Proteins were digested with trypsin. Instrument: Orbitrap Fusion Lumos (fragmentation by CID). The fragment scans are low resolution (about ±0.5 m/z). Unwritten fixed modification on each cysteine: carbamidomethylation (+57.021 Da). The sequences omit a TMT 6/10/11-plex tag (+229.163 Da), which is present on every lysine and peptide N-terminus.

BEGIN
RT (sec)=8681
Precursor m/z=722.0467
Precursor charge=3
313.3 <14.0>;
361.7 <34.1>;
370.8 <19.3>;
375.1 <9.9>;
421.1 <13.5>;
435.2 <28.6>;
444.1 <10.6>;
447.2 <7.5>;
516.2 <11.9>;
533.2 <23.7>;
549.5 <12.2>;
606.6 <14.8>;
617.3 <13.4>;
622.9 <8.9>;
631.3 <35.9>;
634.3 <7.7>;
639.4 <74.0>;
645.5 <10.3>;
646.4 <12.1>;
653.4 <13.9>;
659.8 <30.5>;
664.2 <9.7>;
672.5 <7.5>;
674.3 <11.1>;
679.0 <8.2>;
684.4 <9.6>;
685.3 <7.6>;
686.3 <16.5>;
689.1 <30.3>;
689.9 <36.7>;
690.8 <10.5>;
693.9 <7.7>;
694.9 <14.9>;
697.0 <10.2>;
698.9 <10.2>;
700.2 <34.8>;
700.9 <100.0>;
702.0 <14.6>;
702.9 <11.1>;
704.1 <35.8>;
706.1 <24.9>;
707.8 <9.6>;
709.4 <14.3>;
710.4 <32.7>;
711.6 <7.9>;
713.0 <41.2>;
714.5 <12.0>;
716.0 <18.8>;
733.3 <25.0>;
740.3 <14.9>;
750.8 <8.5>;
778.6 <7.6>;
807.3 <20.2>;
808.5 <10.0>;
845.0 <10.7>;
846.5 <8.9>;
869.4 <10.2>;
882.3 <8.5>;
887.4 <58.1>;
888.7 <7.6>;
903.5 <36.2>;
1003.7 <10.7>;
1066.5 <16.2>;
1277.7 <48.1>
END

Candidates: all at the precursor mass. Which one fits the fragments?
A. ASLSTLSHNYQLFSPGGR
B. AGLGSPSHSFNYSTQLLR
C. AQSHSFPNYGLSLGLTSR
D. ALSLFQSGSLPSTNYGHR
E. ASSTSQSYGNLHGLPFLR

Which one? C, AQSHSFPNYGLSLGLTSR. The counts of b and y ions that match are 5 for A, 2 for B, 20 for C, 2 for D and 6 for E.

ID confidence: near certain, 99%
Matched peaks: 533.2 (y5), 646.4 (y6), 733.3 (y7), 846.5 (y8), 903.5 (y9), 1066.5 (y10), 1277.7 (y12), 639.4 (y12^2), 713.0 (y13^2), 516.2 (b3), 653.4 (b4), 740.3 (b5), 370.8 (b5^2), 887.4 (b6), 631.3 (b9^2), 659.8 (b10^2), 845.0 (b14^2), 869.4 (b6-H2O), 750.8 (b12-H2O^2)